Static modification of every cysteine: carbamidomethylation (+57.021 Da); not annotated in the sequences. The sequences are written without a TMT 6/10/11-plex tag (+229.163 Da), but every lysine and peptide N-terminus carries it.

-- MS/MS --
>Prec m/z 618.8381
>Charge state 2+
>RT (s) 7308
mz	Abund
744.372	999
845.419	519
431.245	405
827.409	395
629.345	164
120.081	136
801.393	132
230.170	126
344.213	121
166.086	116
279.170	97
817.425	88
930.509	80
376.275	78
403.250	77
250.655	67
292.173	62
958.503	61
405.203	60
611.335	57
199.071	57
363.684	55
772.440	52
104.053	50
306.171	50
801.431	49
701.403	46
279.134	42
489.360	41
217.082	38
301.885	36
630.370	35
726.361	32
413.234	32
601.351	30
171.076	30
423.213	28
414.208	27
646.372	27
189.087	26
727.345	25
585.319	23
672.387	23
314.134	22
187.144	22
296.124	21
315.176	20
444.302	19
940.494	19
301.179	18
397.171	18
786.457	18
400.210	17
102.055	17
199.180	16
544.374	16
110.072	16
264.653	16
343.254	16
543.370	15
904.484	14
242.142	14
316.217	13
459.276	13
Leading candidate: NSPTDTILF
P(correct): 0.99
Modifications: only the fixed ones
Chemical formula: C53[13C]4H90N11[15N]O18
Calculated mass: 1235.6601 Da
Backbone bonds with an ion: 7 of 8
Termini: one end was not made by the enzyme
Residues whose order the peaks leave open: P3-T4
What each peak is: {"744.372": "b5", "845.419": "b6", "431.245": "b2", "827.409": "b6-H2O", "629.345": "b4", "120.081": "immonium F", "230.170": "tag ion", "344.213": "b1", "166.086": "y1", "279.170": "y2", "817.425": "a6", "930.509": "a7", "403.250": "a2", "958.503": "b7", "611.335": "b4-H2O", "199.071": "int(TD-H2O)", "217.082": "int(TD)", "726.361": "b5-H2O", "413.234": "b2-H2O", "601.351": "a4", "189.087": "int(TD-CO)", "727.345": "b5-NH3", "314.134": "int(PTD)", "296.124": "int(PTD-H2O)", "940.494": "b7-H2O", "316.217": "a1"}

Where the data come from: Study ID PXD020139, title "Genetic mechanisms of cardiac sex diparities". Sample species: Mus musculus. Sample details: material: heart; mixed conditions: sexes and strains or genotypes in one TMT set; fraction: 3. Digested with trypsin. Fragment spectra were generated by HCD and measured on Q Exactive HF.